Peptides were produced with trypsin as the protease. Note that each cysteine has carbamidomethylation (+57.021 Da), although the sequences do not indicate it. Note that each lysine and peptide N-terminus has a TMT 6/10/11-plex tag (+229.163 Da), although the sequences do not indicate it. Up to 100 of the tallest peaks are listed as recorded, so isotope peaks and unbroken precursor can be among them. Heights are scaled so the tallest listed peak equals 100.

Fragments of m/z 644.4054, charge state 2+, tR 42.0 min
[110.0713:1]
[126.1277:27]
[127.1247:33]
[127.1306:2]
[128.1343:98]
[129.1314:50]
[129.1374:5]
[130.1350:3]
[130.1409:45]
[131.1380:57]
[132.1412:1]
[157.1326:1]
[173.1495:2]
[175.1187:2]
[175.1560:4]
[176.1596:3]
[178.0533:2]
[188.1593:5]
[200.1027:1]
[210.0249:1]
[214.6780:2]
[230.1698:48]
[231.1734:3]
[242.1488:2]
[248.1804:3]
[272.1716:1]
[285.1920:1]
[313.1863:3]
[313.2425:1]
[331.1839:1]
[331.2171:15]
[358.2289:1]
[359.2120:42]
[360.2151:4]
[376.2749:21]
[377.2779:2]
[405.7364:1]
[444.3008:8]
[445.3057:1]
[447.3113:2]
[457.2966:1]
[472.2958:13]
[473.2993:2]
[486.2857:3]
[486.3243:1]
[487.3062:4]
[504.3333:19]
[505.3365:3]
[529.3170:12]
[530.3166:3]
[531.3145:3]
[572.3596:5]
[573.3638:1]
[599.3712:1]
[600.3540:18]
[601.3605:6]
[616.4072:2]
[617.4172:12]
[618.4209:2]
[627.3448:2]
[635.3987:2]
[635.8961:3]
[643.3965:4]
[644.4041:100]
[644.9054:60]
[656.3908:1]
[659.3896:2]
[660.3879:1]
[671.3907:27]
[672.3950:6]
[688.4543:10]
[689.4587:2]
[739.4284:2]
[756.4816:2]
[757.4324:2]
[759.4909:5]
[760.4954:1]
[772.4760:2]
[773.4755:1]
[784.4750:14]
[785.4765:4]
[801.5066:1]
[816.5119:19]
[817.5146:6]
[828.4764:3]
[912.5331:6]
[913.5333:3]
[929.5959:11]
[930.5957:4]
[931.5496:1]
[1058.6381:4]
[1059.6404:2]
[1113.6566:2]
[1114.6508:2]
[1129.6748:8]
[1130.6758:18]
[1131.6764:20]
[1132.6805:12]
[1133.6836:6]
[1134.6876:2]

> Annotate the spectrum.
644.4041 precursor++, 128.1343 tag reporter, 644.9054 precursor++ iso1, 131.1380 tag reporter, 129.1314 tag reporter, 230.1698 cleaved tag, 130.1409 tag reporter, 359.2120 b1, 127.1247 tag reporter, 671.3907 b5, 126.1277 tag reporter, 376.2749 y1, 816.5119 y6, 504.3333 y2, 600.3540 b4, 331.2171 a1, 784.4750 b6, 472.2958 b2, 529.3170 b3, 617.4172 y3, 929.5959 y7, 688.4543 y4, 444.3008 a2, 672.3950 b5 iso1, 601.3605 b4 iso1, 817.5146 y6 iso1, 912.5331 b7, 759.4909 y5, 129.1374 tag reporter, 572.3596 a4, 360.2151 b1 iso1, 785.4765 b6 iso1, 487.3062 y2-NH3, 930.5957 y7 iso1, 643.3965 a5, 231.1734 cleaved tag iso1, 130.1350 tag reporter, 313.1863 internal-AIQ, 635.8961 precursor-NH3++, 530.3166 b3 iso1, 505.3365 y2 iso1, 913.5333 b7 iso1, 127.1306 tag reporter, 689.4587 y4 iso1, 473.2993 b2 iso1, 635.3987 precursor-H2O++, 377.2779 y1 iso1, 618.4209 y3 iso1, 242.1488 internal-IQ, 756.4816 a6, 132.1412 tag reporter iso1, 486.3243 y2-H2O, 760.4954 y5 iso1, 200.1027 internal-GAA, 445.3057 a2 iso1, 573.3638 a4 iso1

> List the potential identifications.
- EIGAAIQK (almost certain)

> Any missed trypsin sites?
No, none.

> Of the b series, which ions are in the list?
b1, b2, b3, b4, b5, b6 and b7.